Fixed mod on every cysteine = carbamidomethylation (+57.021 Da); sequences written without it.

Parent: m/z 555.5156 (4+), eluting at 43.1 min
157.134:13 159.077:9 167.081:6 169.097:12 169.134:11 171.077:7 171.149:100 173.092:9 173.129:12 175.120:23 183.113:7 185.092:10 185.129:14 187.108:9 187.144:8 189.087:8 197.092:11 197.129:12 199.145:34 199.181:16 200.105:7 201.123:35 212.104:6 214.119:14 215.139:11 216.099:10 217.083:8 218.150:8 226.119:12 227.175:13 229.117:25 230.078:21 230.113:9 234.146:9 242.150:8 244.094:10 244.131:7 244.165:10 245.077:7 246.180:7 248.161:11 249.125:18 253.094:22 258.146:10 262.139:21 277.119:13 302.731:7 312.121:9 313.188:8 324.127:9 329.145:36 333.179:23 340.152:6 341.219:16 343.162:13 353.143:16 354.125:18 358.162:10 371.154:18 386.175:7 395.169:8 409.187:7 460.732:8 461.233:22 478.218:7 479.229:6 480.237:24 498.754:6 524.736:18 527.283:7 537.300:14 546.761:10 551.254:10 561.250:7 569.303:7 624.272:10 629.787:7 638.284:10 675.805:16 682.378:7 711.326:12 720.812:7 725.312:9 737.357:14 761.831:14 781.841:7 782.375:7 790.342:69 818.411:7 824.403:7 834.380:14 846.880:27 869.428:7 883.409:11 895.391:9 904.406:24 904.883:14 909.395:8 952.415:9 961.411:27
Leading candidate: VVVNDLGGDRHGTSSSSSMADK [secure]
Molecular formula: C88H147N29O36S
Precursor mass error: +2.2 ppm
Share of listed intensity explained: 37%
Bonds covered: 12 of 21
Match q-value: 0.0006
From protein: SCP2 domain-containing protein (dhs-28, Q21481)
Precursor neutral mass: 2218.033 Da
Stretches of unproven order: G8-D9, R10-S15, S18-M19, D21-K22
What each peak is: a2 at 171.149, y16^2+ at 790.342, int VND at 329.145, b2 at 199.145, y17^2+ at 846.880, y19^2+ at 961.411, y18^2+ at 904.406, y3 at 333.179, y2 at 262.139, int GGD at 230.078, y13^2+ at 675.805, y15^2+ at 761.831, int NDL at 343.162, y5 at 551.254, y6 at 638.284, y19-H2O^2+ at 952.415, y18-H2O^2+ at 895.391, y7 at 725.312, int VVN at 313.188, y2-H2O at 244.131, b9 at 869.428, b16-H2O^2+ at 782.375, y16-NH3^2+ at 781.841, b5 at 527.283

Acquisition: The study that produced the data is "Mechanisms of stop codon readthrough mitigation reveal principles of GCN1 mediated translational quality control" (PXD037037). Species in the dataset: Caenorhabditis elegans and Homo sapiens. The study examines how metazoan cells clear proteins made by stop codon readthrough into the 3′UTR, involving the BAG6 chaperone complex and the ribosome collision sensor GCN1. Proteomics covers affinity pull-downs (GFP-Trap interactome and mRNA pull-down of a YFP reporter) from C. elegans and samples from human HEK293 cells. Proteolysis: trypsin. Fragmentation: HCD; instrument: Q Exactive HF.